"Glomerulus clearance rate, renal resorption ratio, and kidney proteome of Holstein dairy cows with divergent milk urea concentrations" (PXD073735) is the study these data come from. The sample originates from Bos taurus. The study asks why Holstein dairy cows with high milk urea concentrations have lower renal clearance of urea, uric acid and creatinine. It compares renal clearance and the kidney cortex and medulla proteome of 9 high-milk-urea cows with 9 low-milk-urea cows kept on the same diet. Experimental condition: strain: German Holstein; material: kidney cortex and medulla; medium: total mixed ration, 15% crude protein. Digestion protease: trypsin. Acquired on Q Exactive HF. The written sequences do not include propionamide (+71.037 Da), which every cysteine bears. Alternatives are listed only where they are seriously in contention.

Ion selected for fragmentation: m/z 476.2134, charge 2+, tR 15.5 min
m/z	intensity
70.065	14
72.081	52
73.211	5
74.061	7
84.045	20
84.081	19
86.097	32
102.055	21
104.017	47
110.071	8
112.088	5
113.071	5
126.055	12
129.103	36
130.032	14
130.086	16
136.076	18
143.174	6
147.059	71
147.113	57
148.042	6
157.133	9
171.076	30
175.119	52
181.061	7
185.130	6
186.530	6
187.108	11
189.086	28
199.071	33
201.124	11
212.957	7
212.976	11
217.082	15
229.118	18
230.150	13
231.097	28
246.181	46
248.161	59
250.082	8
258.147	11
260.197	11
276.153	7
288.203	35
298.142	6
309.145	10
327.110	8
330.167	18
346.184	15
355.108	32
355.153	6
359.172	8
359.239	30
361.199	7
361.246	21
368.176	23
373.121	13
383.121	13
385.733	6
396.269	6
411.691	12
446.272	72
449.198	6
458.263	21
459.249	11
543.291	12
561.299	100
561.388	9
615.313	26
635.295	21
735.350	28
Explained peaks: 175.119 y1 +R, 288.203 y2 +L, 359.239 y3 +A, 446.272 y4 +S, 561.299 y5 +D, 735.350 y6 +C, 368.176 y6^2+, 411.691 y7^2+ +S, 217.082 b2 +ES, 543.291 y5-18, 359.172 y6-18^2+, 199.071 b2-18, 373.121 b3-18, 102.055 a1, 189.086 a2, 84.045 immonium E-18, 86.097 immonium L/I, 112.088 immonium R-17
Likeliest peptide: ESCDSALR
Chance of being right: 99%
Modifications: only the fixed ones
Monoisotopic mass: 950.4127 Da
Matched intensity: 37%
Bonds covered: 7 of 7
Protein match: F-actin-capping protein subunit alpha-1 (CAPZA1, A4FUA8)
Residues: 122-129
Protein's organism: Bos taurus